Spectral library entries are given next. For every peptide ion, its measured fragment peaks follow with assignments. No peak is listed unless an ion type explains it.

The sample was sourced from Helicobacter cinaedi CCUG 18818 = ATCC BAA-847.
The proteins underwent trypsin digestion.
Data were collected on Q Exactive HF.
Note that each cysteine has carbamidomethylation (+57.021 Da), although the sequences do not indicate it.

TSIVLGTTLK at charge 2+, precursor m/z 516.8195
129.102:214 = y1-H2O
130.086:95 = y1-NH3
147.113:200 = y1
161.092:372 = a2
171.076:126 = b2-H2O
173.129:182 = int. SI-CO
185.165:287 = int. IV-CO
189.087:401 = b2
201.123:95 = int. SI
213.160:187 = int. IV
215.139:49 = int. TL
242.114:146 = int. GTT-H2O
242.187:36 = y2-H2O
260.124:40 = int. GTT
260.197:167 = y2
284.160:622 = b3-H2O
300.191:35 = int. SIV
302.171:199 = b3
361.244:177 = y3
373.205:75 = int. LGTT
383.229:34 = b4-H2O
401.241:65 = b4
462.294:91 = y4
501.306:99 = y5-H2O
519.314:604 = y5
614.384:75 = y6-H2O
632.398:999 = y6
713.460:86 = y7-H2O
731.466:910 = y7
844.549:321 = y8
931.586:96 = y9
How sure: confident

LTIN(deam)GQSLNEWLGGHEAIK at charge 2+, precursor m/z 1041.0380
129.102:92 = y1-H2O
130.086:94 = y1-NH3
147.113:212 = y1
187.144:354 = a2
197.128:204 = b2-H2O
215.139:431 = b2
260.196:109 = y2
301.114:235 = int. N(deam)GQ
310.212:200 = b3-H2O
330.164:78 = int. TIN(deam)
331.234:199 = y3
381.151:98 = int. GGHE
388.144:108 = int. N(deam)GQS
414.197:113 = int. IN(deam)GQ
443.254:68 = b4
460.277:211 = y4
597.338:202 = y5
610.319:75 = b6-H2O
654.358:238 = y6
697.353:114 = b7-H2O
711.379:999 = y7
811.407:76 = b15²⁺
819.915:137 = y15²⁺
824.462:596 = y8
868.917:96 = y16-NH3²⁺
877.429:164 = y16²⁺
925.467:75 = b9-NH3
933.974:131 = y17²⁺
1010.542:561 = y9
1121.578:84 = y10-H2O
1139.583:293 = y10
1236.607:86 = y11-NH3
1253.628:531 = y11
1366.708:218 = y12
1453.744:346 = y13
1564.782:66 = y14-NH3
1638.819:103 = y15
1753.859:163 = y16
How sure: confident

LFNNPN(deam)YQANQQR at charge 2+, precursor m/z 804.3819
120.081:301 = Imm-F
136.076:96 = Imm-Y
175.119:122 = y1
201.099:75 = int. NN-CO
213.088:61 = int. PN(deam)
229.094:141 = int. NN
233.165:406 = a2
261.160:228 = b2
262.118:95 = int. FN
303.178:95 = y2
375.203:82 = b3
431.235:59 = y3
489.247:54 = b4
504.211:57 = int. PN(deam)YQ
545.281:135 = y4
551.750:58 = y9-NH3²⁺
560.263:736 = y9²⁺
616.316:375 = y5
727.349:73 = y6-NH3
744.373:396 = y6
907.437:771 = y7
1005.437:101 = y8-NH3
1022.468:515 = y8
1102.496:112 = y9-NH3
1119.518:999 = y9
1347.617:78 = y11
How sure: confident